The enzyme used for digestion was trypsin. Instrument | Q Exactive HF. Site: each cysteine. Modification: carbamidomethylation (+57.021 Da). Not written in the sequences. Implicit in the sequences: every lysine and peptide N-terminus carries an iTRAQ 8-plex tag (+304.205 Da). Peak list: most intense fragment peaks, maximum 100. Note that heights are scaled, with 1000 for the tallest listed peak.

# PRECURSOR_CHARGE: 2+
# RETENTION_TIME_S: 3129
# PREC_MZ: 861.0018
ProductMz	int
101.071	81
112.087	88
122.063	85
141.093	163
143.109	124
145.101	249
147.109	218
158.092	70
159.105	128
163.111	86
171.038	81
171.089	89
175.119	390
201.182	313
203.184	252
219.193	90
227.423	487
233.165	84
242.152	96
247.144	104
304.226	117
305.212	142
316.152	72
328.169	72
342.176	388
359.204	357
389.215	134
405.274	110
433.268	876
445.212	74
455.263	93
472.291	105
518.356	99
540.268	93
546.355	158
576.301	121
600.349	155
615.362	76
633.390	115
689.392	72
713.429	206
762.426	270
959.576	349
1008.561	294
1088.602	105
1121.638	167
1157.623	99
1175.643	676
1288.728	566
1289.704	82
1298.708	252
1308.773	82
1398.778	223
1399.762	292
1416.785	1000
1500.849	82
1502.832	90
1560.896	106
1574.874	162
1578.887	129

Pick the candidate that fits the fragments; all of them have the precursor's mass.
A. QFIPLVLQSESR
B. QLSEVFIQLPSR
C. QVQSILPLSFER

QLSEVFIQLPSR, option B. Matched b and y ions per candidate: 3 for A, 15 for B and 3 for C.

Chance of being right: 90%
Fragment matches:
y1 175.119
y3 359.204
y4 472.291
y5 600.349
y6 713.429
y8 959.576
y9 1088.602
y10 1175.643
y11 1288.728
b1 433.268
b2 546.355
b3 633.390
b4 762.426
b6 1008.561
b7 1121.638
y1-NH3 158.092
y3-NH3 342.176
y4-NH3 455.263
y10-H2O 1157.623
a1 405.274
a2 518.356
internal IQ 242.152
internal VF 247.144
internal SEV 316.152
internal FIQ 389.215
immonium Q 101.071
immonium R-NH3 112.087
cleaved tag 305.212